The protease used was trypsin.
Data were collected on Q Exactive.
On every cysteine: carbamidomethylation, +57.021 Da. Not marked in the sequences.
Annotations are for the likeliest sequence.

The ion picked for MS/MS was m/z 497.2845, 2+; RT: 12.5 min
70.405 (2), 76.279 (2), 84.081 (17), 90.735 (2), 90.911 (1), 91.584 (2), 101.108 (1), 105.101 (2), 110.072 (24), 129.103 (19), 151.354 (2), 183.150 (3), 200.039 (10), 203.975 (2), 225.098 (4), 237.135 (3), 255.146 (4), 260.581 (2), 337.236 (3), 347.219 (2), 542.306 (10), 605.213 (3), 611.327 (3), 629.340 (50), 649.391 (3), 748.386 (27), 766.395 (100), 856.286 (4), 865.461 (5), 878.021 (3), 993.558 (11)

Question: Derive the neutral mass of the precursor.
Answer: Evaluating 2 × (m/z − 1.00728) gives 992.554 Da.

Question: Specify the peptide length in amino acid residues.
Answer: It contains 9 residues.

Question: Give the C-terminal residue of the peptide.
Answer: Arginine, written R.

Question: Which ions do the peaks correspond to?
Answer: 542.306 y5 | 629.340 y6 | 766.395 y7 | 865.461 y8 | 255.146 b5 2+ | 611.327 y6-H2O | 748.386 y7-H2O | 347.219 b3-H2O | 101.108 a1 | 337.236 a3 | 993.558 precursor | 225.098 internal-HS | 237.135 internal-VH | 84.081 K-NH3 immonium | 110.072 H immonium

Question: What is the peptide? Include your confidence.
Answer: KVHSGNVPR [99%]